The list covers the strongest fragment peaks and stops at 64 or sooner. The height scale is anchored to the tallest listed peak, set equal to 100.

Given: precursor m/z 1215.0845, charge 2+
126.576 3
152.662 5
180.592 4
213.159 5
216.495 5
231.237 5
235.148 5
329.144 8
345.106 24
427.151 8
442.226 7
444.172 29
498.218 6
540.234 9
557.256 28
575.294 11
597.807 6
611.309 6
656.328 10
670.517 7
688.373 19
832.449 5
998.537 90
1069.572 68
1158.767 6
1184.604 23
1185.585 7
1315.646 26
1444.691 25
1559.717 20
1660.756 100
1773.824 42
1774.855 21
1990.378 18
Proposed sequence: IVDNDVITDEMDAPNVINNATR
Posterior probability: 0.99
Modifications: none | Theoretical neutral mass: 2428.1540 Da | Mass error: +0.2 ppm | Neutral mass: 2428.154 Da
Marked peaks:
b2	213.16
int(VDN)	329.14
int(DND)	345.11
b4	442.23
int(VDND)	444.17
b5-NH3	540.23
b5	557.26
y5	575.29
b6	656.33
y6	688.37
y9	998.54
y10	1069.57
y11	1184.60
y12	1315.65
y13	1444.69
y14	1559.72
y15	1660.76
y16	1773.82

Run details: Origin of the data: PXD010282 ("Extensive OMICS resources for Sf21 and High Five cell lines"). Species in the dataset: Spodoptera frugiperda and Trichoplusia ni. Experimental condition: strain: High Five; material: cells; extract: tryptic peptides, high pH reversed-phase prefractionated; method: MaxQuant Andromeda peak list, HCD FTMS. The peptides result from digestion with trypsin. Peaks come from MaxQuant's processed lists, in which most multiply charged fragments are given as 1+.